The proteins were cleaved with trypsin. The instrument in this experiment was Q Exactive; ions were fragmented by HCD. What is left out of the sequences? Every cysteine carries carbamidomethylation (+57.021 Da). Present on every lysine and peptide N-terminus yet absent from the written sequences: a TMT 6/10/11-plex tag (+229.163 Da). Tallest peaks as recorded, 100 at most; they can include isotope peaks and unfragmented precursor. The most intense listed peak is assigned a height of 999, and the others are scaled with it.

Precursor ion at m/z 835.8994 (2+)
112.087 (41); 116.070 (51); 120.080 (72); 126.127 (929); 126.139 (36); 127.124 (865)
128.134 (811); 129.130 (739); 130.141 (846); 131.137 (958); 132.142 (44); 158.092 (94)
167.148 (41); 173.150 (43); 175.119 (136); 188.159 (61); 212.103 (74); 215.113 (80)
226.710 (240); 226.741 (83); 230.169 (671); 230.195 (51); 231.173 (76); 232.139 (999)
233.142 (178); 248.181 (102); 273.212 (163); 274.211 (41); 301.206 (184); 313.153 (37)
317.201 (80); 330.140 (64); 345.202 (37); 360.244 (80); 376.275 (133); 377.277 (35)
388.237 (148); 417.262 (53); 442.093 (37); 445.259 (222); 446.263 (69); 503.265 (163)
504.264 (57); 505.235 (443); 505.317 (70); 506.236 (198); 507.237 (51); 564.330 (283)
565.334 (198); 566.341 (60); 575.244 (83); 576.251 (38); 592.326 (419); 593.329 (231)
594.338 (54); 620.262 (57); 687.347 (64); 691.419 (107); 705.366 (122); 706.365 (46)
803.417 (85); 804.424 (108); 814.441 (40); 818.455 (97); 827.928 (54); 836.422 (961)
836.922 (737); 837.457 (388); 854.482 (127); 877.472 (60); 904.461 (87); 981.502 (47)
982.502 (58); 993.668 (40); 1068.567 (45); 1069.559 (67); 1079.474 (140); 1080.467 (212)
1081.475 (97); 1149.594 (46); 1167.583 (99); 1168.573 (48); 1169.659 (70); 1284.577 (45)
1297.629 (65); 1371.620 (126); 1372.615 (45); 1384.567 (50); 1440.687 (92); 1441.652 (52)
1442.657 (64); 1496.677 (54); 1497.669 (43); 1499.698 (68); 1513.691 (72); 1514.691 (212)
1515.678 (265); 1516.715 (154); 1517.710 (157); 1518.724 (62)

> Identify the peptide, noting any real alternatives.
ASGFPNTFDSADGR
Assignment confidence: 99%
Other possibilities: nothing close

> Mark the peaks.
112.087 [R-NH3 immonium]; 120.080 [F immonium]; 126.127 [reporter ion]; 127.124 [reporter ion]; 128.134 [reporter ion]; 129.130 [reporter ion]; 130.141 [reporter ion]; 131.137 [reporter ion]; 132.142 [reporter ion isotope]; 158.092 [y1-NH3+]; 175.119 [y1+]; 212.103 [int(PN)]; 215.113 [y2-NH3+]; 230.169 [cleaved tag]; 231.173 [cleaved tag isotope]; 232.139 [y2+]; 233.142 [y2+ isotope]; 273.212 [a1+]; 274.211 [a1+ isotope]; 301.206 [b1+]; 313.153 [int(PNT)]; 330.140 [y3-NH3+]; 360.244 [a2+]; 388.237 [b2+]; 417.262 [a3+]; 445.259 [b3+]; 446.263 [b3+ isotope]; 505.235 [y5+]; 506.236 [y5+ isotope]; 507.237 [y5+ 2nd isotope]; 564.330 [a4+]; 565.334 [a4+ isotope]; 566.341 [a4+ 2nd isotope]; 575.244 [int(PNTFD)]; 576.251 [int(PNTFD) isotope]; 592.326 [b4+]; 593.329 [b4+ isotope]; 594.338 [b4+ 2nd isotope]; 620.262 [y6+]; 803.417 [b6+]; 904.461 [b7+]; 1079.474 [y10+]; 1496.677 [b13+]; 1497.669 [b13+ isotope]

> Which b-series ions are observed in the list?
b1, b2, b3, b4, b6, b7 and b13.

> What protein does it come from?
Receptor-like kinase TMK4 (TMK4, Q9LK43), residues 915 to 928 (shared; other genes: 5).

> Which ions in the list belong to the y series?
y1, y2, y5, y6 and y10.

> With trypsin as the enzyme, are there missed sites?
None.